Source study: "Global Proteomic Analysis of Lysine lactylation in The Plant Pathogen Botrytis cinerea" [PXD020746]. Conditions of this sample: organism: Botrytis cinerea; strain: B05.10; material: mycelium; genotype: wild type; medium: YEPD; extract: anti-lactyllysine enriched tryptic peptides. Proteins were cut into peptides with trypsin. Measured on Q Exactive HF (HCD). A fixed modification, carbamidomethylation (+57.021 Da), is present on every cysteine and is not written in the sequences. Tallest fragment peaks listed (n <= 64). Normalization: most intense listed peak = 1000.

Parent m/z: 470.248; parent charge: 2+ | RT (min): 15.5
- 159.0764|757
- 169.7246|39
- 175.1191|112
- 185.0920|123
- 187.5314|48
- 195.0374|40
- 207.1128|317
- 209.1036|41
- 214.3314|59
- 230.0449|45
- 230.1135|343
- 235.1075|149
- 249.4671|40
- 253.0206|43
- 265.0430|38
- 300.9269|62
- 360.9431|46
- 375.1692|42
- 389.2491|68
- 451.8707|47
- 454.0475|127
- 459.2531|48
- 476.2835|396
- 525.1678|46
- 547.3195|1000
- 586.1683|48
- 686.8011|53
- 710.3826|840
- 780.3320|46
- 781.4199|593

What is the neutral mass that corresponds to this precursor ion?
938.481 Da, i.e. (m/z − 1.00728) × 2.

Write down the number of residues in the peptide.
Residues: 8.

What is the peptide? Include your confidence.
  SAAYASK[hydroxyisobutyryl]R - highly likely, 90%

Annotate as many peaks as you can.
159.0764 = b2 | 175.1191 = y1 | 207.1128 = int(AY-CO) | 230.1135 = b3 | 235.1075 = int(AY) | 375.1692 = b4-H2O | 389.2491 = y2 | 459.2531 = y3-NH3 | 476.2835 = y3 | 547.3195 = y4 | 710.3826 = y5 | 781.4199 = y6

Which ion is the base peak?
What appears at m/z 547.3195 is y4, namely the last 4 residues (ASKR), charge 1+.

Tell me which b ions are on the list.
b2 and b3.

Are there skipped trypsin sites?
None present.

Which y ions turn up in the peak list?
y1, y2, y3, y4, y5 and y6.